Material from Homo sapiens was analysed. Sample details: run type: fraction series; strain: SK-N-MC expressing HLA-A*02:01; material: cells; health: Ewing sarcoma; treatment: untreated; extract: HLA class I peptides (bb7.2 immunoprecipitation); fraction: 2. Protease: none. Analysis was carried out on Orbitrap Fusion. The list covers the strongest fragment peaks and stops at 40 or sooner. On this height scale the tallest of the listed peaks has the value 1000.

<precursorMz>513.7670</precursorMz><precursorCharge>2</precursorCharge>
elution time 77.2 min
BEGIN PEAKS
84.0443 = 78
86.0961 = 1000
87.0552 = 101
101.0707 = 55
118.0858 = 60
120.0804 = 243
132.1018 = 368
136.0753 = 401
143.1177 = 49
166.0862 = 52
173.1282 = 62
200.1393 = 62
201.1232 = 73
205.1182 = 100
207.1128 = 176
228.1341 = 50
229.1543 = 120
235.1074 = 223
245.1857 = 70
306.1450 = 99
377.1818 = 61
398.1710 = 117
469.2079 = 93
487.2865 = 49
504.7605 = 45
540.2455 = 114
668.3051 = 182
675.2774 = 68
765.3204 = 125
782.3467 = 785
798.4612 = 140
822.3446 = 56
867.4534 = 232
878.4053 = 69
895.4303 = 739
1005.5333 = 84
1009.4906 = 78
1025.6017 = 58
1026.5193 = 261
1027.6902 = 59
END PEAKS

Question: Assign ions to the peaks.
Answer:
84.0443  immonium Q-NH3
86.0961  immonium L/I
87.0552  immonium N
101.0707  immonium Q
132.1018  y1
136.0753  immonium Y
200.1393  int NL-CO
207.1128  a2
228.1341  int NL
235.1074  b2
245.1857  y2
306.1450  int AYA
377.1818  int AYAA
398.1710  b3
469.2079  b4
487.2865  y4
504.7605  prec-H2O^2
540.2455  b5
668.3051  b6
765.3204  b7-NH3
782.3467  b7
878.4053  b8-NH3
895.4303  b8
1026.5193  prec

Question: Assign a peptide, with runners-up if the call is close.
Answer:
1. YAYAAQNLL (99%)

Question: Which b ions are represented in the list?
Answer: b2, b3, b4, b5, b6, b7 and b8.

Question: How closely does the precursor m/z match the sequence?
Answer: Theoretical m/z = 513.7664, thus error = +1.2 ppm.

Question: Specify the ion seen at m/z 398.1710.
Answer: For m/z 398.1710, the assignment is b3: the first 3 residues (YAY), charge 1+.